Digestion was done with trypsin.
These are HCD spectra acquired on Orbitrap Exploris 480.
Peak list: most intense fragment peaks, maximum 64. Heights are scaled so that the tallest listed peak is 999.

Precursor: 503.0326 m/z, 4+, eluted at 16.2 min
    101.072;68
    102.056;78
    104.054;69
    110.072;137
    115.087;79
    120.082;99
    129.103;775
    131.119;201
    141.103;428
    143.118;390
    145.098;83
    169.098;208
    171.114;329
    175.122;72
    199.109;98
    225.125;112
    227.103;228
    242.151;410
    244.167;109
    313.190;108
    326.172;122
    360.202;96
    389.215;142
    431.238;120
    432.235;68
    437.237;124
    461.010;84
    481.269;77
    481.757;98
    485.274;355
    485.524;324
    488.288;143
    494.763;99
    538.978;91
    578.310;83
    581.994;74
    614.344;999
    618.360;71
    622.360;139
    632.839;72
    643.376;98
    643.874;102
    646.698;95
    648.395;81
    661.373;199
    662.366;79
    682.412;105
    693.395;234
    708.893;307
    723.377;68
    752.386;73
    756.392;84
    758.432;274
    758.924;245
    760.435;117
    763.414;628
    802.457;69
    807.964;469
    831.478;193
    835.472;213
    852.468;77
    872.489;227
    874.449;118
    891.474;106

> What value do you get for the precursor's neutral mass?
From (m/z − 1.00728) × 4 we get 2008.101 Da.

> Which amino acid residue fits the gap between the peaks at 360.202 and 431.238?
The observed gap, 71.036, agrees with the residue mass of alanine (A), 71.037.

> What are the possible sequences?
#1 APPEVVMKEREKLAAAGGR	0.99

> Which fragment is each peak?
102.056 immonium E
104.054 immonium M
141.103 a2
169.098 b2
175.122 y1
326.172 internal PEV
360.202 y4
431.238 y5
461.010 y17^4
485.274 y18^4
485.524 y18^4 isotope
538.978 y15^3
581.994 y16^3
614.344 y17^3
643.376 y12^2
643.874 y12^2 isotope
646.698 y18^3
708.893 y13^2
758.432 y14^2
807.964 y15^2
852.468 b8
872.489 y9